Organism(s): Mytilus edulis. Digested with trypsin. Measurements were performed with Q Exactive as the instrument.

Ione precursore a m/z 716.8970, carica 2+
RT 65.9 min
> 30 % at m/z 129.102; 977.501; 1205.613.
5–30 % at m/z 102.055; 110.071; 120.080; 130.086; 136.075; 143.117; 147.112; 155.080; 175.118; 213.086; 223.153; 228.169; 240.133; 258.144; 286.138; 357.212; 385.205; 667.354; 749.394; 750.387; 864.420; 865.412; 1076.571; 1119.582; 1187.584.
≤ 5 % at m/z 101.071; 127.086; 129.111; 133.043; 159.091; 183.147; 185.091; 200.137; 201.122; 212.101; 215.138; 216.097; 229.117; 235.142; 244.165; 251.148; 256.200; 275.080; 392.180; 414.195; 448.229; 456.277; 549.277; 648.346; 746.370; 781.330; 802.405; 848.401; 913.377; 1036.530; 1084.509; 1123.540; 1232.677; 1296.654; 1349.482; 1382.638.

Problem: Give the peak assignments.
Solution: 175.118: y(1) | 448.229: y(3) | 549.277: y(4) | 648.346: y(5) | 749.394: y(6) | 864.420: y(7) | 977.501: y(8) | 1076.571: y(9) | 1205.613: y(10) | 667.354: y(11)^2 | 228.169: b(2) | 357.212: b(3) | 456.277: b(4) | 102.055: Imm-E | 129.111: Imm-R | 133.043: Imm-C(cam)

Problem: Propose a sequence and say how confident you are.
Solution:
1. VKEVIDTVTLC(+57.02)R (near certain)

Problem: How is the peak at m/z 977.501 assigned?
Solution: m/z 977.501: y(8), the last 8 residues (IDTVTLCR), charge 1+.

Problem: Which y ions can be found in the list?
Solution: y1, y3, y4, y5, y6, y7, y8, y9, y10 and y11.

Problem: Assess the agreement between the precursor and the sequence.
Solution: Expected m/z 716.8951; deviation +2.7 ppm.

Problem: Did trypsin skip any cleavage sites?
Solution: The enzyme failed to cut after K2, giving a count of 1.